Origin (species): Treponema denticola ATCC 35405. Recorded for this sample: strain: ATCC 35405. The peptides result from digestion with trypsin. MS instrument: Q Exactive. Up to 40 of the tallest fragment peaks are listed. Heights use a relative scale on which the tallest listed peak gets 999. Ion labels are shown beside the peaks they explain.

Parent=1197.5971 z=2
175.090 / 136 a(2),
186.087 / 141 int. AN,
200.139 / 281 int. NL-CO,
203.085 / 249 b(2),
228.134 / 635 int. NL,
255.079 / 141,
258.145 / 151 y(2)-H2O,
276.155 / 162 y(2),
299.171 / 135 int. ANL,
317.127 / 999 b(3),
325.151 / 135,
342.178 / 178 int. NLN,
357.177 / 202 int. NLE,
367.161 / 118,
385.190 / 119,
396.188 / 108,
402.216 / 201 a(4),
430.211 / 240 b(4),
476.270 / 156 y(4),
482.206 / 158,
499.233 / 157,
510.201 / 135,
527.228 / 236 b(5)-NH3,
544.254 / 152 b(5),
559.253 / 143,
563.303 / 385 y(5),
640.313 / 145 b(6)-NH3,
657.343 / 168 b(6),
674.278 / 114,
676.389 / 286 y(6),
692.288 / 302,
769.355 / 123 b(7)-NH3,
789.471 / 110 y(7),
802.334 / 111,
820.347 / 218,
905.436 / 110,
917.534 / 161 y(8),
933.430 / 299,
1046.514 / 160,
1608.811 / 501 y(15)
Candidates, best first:
  MANLNLEPGTSSFDQIISSIEK (99%)
Modifications: none
Molecular formula: C103H168N26O37S
Calculated monoisotopic mass: 2393.1784 Da
Intensity explained: 71%
Backbone bonds with an ion: 12 of 21
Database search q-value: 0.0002
Protein match: TldD/PmbA family protein (TDE_2406, Q73JL2)
Measured neutral mass: 2393.180 Da
Residues whose order the peaks leave open: M1-A2, P8-D14, S19-I20, E21-K22